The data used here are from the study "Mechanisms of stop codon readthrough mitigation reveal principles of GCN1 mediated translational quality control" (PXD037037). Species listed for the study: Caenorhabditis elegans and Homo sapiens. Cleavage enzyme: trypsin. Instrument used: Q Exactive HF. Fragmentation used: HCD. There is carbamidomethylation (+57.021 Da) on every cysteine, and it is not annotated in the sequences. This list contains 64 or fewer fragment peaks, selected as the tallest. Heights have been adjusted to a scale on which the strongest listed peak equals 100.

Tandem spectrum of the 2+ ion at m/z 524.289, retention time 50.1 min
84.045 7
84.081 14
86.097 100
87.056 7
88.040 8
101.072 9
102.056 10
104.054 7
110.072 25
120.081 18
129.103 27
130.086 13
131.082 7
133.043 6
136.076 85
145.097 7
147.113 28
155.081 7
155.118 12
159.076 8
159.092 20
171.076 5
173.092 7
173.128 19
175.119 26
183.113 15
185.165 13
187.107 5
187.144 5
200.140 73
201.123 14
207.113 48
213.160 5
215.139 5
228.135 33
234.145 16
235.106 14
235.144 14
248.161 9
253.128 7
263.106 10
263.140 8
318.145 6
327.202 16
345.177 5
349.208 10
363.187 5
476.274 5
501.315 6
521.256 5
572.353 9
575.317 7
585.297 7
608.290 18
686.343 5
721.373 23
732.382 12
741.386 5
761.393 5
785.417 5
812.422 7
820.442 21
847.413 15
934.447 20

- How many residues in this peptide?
  It has 10 residues.

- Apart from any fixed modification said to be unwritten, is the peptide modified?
  No, nothing to report.

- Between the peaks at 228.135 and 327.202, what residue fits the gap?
  The gap comes to 99.067. The residue that fits is valine (V), residue mass 99.068.

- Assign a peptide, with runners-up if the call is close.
  NLVLSGDTTK - secure, 99%

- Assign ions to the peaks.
  84.08 is imm(K-NH3) | 86.10 is imm(L/I) | 87.06 is a(1) | 88.04 is imm(D) | 129.10 is y(1)-H2O | 130.09 is y(1)-NH3 | 147.11 is y(1) | 200.14 is a(2) | 228.14 is b(2) | 248.16 is y(2) | 327.20 is b(3) | 349.21 is y(3) | 521.26 is y(5) | 608.29 is y(6) | 721.37 is y(7) | 820.44 is y(8)

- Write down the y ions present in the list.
  y1, y2, y3, y5, y6, y7 and y8.